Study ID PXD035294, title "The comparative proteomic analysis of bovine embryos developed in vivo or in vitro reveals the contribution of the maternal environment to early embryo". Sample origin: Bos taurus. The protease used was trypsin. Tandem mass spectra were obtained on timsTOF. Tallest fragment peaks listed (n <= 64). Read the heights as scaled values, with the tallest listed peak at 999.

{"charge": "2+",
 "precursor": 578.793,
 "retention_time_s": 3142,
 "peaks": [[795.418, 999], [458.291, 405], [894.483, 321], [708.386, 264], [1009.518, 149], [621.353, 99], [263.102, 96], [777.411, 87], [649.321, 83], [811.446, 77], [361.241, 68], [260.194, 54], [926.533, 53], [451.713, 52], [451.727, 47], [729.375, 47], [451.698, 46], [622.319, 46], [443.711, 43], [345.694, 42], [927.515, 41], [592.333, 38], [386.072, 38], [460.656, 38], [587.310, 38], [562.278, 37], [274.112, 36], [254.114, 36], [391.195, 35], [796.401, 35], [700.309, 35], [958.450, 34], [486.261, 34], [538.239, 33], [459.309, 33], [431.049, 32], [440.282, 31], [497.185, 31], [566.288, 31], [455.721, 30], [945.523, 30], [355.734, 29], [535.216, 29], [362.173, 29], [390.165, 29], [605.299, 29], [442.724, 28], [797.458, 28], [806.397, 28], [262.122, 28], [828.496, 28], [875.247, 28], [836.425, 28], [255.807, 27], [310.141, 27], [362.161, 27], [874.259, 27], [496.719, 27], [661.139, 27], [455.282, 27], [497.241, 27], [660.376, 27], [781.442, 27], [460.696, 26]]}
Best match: FDVSSYPTLK 99%
Chemical formula: C54H81N11O17
Cleavages seen: 8 of 9
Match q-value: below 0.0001
Source protein: Protein disulfide-isomerase A4 (PDIA4, Q29RV1)
Precursor neutral mass: 1155.571 Da
Order not fixed by the main ion series: L9-K10
Fragment assignments: y7 795.42; y4 458.29; y8 894.48; y6 708.39; y9 1009.52; y5 621.35; b2 263.10; y7-H2O 777.41; y3 361.24; y2 260.19; y6-H2O^2 345.69; y4-H2O 440.28; b3 362.17